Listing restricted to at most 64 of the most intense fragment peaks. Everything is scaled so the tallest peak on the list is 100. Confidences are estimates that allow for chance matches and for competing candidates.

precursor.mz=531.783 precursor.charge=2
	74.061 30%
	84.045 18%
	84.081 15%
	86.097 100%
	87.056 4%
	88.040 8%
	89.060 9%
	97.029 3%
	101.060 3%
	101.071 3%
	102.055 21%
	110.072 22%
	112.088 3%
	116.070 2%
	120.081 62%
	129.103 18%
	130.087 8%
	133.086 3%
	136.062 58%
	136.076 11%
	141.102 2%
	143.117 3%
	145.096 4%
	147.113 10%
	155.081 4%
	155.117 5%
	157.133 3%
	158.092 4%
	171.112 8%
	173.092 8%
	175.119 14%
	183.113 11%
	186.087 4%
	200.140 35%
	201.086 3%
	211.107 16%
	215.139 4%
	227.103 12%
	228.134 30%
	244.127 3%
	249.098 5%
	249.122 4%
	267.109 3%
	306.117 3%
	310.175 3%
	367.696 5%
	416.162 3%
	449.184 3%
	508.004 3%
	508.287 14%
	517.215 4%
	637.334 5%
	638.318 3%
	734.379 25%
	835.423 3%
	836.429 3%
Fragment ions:
- 86.097: L/I immonium
- 120.081: F immonium
- 200.140: a2
- 74.061: T immonium
- 228.134: b2
- 734.379: y6
- 102.055: E immonium
- 84.045: E-H2O immonium
- 211.107: b2-NH3
- 175.119: y1
- 508.287: y4
- 227.103: PE internal
- 637.334: y5
- 367.696: y6²⁺
- 215.139: LT internal
- 158.092: y1-NH3
- 87.056: a1
- 112.088: R-NH3 immonium
- 836.429: y7 isotope
- 835.423: y7
Best hit: NLTPEVSFR, 0.99
PTMs: none
Chemical formula: C47H75N13O15
Share of listed intensity explained: 61%
Bonds covered: 5 of 8
Residues the ladder does not order: N1-L2, V6-F8

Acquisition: The sample comes from Klebsiella pneumoniae. Conditions of this sample: extract: phosphopeptide enrichment. Enzyme: trypsin. Note that the instrument was TripleTOF 5600.